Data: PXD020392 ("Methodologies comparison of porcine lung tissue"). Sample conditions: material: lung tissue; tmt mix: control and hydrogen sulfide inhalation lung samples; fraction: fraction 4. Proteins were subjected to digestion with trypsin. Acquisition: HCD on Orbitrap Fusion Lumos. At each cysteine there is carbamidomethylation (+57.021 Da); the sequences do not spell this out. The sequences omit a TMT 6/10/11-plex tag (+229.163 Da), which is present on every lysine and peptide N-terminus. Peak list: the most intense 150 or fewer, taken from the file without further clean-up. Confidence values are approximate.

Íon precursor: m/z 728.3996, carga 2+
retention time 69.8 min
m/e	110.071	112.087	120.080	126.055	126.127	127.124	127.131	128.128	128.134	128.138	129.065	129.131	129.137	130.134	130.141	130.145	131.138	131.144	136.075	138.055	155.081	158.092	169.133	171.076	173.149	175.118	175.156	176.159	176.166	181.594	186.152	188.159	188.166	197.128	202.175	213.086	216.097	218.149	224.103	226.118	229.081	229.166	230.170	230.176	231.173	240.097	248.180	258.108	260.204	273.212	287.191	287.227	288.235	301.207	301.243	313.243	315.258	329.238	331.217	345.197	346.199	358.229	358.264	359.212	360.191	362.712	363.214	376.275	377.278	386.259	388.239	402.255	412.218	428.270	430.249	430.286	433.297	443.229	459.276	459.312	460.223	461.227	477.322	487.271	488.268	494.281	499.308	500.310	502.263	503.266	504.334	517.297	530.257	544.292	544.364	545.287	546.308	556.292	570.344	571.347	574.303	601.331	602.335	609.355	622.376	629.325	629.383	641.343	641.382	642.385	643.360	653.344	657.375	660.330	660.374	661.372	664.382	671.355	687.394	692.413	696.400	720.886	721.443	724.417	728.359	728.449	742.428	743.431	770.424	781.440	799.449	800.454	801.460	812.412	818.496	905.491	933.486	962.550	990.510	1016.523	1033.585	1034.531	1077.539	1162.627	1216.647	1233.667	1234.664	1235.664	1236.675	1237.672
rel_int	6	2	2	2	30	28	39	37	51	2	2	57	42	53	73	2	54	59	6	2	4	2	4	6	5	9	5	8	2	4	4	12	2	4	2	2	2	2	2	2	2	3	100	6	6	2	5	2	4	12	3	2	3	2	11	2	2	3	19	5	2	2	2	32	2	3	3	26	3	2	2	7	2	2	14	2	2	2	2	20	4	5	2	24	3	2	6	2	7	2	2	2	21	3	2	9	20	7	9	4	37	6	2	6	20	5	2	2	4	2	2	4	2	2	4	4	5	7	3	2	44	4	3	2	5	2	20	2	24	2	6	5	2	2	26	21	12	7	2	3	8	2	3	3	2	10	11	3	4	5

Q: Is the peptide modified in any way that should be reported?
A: Yes, it carries oxidation on M8.

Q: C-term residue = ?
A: K (lysine).

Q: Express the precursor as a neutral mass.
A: The calculation (m/z − 1.00728) × 2 returns 1454.785 Da.

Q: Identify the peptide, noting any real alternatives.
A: EAGSPVYM[Oxidation]K
Probability: 99%
Runners-up: n/a

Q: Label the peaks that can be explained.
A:
ion	m/z
reporter	126.13
reporter	127.12
reporter	127.13
reporter	128.13
reporter	128.13
reporter	128.14
reporter	129.13
reporter	129.14
reporter	130.13
reporter	130.14
reporter	130.15
reporter	131.14
reporter	131.14
imm. Y	136.08
internal AGS	216.10
intact tag	230.17
intact tag 13C	231.17
a1	331.22
y1-H2O	358.26
b1	359.21
internal PVY	360.19
y1	376.28
y1 13C	377.28
a2	402.26
b2	430.25
a3	459.28
y2-CH4SO	459.31
b3	487.27
a4	546.31
b4-H2O	556.29
b4	574.30
y3-CH4SO	622.38
a5	643.36
b5-H2O	653.34
b5	671.36
precursor-CH4SO++	696.40
y4-CH4SO	721.44
a6	742.43
a6 13C	743.43
b6	770.42
y5-CH4SO	818.50
a7	905.49
b7	933.49
y7-CH4SO	962.55
b8-CH4SO	1016.52
y8-CH4SO	1033.59

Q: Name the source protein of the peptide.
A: Protein arginine methyltransferase NDUFAF7 (A0A481DL46), residues 193 to 201 (shared; other genes: 4).

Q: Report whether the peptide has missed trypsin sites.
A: No site was missed.